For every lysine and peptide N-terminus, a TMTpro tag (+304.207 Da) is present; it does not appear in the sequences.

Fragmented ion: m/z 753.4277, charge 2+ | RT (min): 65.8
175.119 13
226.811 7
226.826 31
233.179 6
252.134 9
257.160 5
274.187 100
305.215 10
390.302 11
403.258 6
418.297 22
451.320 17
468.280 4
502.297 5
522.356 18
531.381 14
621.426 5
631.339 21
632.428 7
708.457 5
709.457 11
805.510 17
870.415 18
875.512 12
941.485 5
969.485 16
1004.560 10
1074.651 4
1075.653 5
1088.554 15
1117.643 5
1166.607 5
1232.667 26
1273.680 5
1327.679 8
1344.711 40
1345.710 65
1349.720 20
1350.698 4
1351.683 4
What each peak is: 175.12 y1 +R; 274.19 y2 +V; 502.30 y4 +ID; 631.34 y5 +E; 1088.55 y9; 418.30 b1 +I; 531.38 b2 +L; 632.43 b3 +T; 875.51 b5 +QD; 1004.56 b6 +E; 1117.64 b7 +I; 1232.67 b8 +D; 257.16 y2-17; 390.30 a1; 305.22 tag ion
Leading candidate: ILTQDEIDVR - 99%
PTMs: only the fixed ones
Calculated mass: 1504.8422 Da
Bond coverage: 8 of 9
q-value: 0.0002
Neutral mass: 1504.841 Da
Order taken from the database: Q4-D5

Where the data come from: The digest was prepared with trypsin. Data acquired on Orbitrap Fusion Lumos.